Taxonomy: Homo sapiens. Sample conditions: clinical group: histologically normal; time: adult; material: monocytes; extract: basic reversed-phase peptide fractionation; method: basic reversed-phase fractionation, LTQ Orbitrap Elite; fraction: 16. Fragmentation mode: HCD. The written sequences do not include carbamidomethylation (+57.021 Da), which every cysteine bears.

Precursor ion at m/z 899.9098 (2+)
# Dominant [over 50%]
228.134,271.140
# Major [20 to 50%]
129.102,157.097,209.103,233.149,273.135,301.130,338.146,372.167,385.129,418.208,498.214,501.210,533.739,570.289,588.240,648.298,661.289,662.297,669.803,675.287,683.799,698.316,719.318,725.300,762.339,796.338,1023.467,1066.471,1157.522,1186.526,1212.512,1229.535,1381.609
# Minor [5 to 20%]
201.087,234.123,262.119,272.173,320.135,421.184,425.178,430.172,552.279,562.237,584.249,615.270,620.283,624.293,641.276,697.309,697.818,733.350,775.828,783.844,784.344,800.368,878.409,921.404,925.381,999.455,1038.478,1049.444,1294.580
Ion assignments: 233.149 (y2 +TI), 570.289 (y5 +HAE), 733.350 (y6 +Y), 999.455 (y8 +HE), 1157.522 (y10 +GT), 1294.580 (y11 +H), 1381.609 (y12 +S), 157.097 (b1 +[+43.0058]-L), 271.140 (b2 +N), 418.208 (b3 +F), 800.368 (b7), 1066.471 (b9 +HE), 533.739 (b9²⁺), 1229.535 (b10 +Y), 615.270 (b10²⁺), 683.799 (b11²⁺ +H), 719.318 (b12²⁺ +A), 783.844 (b13²⁺ +E), 552.279 (y5-H2O), 624.293 (b5-H2O), 1049.444 (b9-NH3), 1212.512 (b10-NH3), 675.287 (b11-NH3²⁺), 129.102 (a1), 1038.478 (a9), 201.087 (internal AE), 209.103 (internal HA), 234.123 (internal NF-CO), 262.119 (internal NF), 273.135 (internal YH-CO), 301.130 (internal YH), 320.135 (internal HAE-H2O), 338.146 (internal HAE), 372.167 (internal FSH), 425.178 (internal GTHE), 430.172 (internal HEY), 501.210 (internal EYHA), 784.344 (b13²⁺ isotope)
Peptide: [+43.0058]-LNFSHGTHEYHAETI - high
Mods: carbamylation on the N-terminus | Error: -1.1 ppm | Explained intensity: 63% | Protein: Pyruvate kinase PKM (PKM, P14618) | Position in protein: 74-88 | Organism: Homo sapiens | Residues the ladder does not order: G6-T7, H8-E9, T14-I15